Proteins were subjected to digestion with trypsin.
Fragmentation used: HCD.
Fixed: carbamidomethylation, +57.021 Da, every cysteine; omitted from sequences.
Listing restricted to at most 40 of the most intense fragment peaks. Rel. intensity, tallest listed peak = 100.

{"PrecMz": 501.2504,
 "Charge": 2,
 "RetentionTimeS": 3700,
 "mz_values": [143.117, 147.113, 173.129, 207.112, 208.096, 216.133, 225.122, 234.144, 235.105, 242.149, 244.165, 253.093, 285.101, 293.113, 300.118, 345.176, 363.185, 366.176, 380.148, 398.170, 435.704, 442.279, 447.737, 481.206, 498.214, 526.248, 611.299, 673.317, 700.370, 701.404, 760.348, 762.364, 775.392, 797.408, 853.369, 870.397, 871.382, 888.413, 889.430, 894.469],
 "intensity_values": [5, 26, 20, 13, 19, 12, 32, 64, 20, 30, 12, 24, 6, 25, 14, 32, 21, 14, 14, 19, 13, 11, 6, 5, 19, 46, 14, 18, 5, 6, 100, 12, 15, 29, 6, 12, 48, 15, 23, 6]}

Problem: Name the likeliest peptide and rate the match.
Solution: LQSFYESK (high)

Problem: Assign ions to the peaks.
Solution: 147.113 [y1]; 207.112 [int(SF-CO)]; 216.133 [y2-H2O]; 225.122 [b2-NH3]; 234.144 [y2]; 235.105 [int(SF)]; 242.149 [b2]; 293.113 [int(YE)]; 345.176 [y3-H2O]; 363.185 [y3]; 398.170 [int(SFY)]; 435.704 [y7-H2O++]; 526.248 [y4]; 673.317 [y5]; 760.348 [y6]; 870.397 [y7-H2O]; 871.382 [y7-NH3]; 888.413 [y7]

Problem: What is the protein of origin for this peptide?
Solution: Serine/threonine protein phosphatase (B9G79_06100, A0A1Z3N6S9, Bdellovibrio bacteriovorus), residues 361 to 368.

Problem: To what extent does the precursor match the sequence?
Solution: A theoretical m/z of 501.2506 puts the error at -0.3 ppm.

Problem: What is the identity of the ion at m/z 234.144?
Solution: m/z 234.144 is identified as y2, representing the last 2 residues (SK), charge 1+.